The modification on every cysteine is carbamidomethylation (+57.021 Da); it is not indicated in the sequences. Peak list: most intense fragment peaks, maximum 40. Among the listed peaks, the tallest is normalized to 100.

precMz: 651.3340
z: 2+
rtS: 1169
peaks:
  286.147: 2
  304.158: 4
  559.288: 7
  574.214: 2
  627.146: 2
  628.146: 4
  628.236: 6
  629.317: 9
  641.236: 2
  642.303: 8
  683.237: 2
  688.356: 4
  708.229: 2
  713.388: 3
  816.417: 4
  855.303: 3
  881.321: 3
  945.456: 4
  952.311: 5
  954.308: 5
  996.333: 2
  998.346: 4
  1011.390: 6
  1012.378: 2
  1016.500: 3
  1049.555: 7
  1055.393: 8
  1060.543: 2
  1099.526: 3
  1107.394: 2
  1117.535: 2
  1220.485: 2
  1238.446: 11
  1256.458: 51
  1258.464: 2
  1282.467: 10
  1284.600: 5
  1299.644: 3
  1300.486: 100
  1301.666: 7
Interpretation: LATAEQELEAAR [very likely, 90%]
Mods: none | Elemental formula: C54H92N16O21 | Share of listed intensity explained: 11% | Backbone bonds with an ion: 5 of 11 | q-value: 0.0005 | From protein: Uncharacterized protein (PDIGIT_LOCUS12664, A0A9W4UPK0) | Species: Periconia digitata | Neutral mass: 1300.653 Da
Fragment assignments:
688.36  y6
816.42  y7
945.46  y8
1016.50  y9
1117.54  y10
559.29  y10 2+
1099.53  y10-H2O
1301.67  precursor

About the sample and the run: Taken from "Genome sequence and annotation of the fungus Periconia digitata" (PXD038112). Source species: Periconia digitata. Experimental condition: strain: Y3 (CNCM I-4278); material: mycelium. The protease here was trypsin. For these measurements the instrument was timsTOF Pro.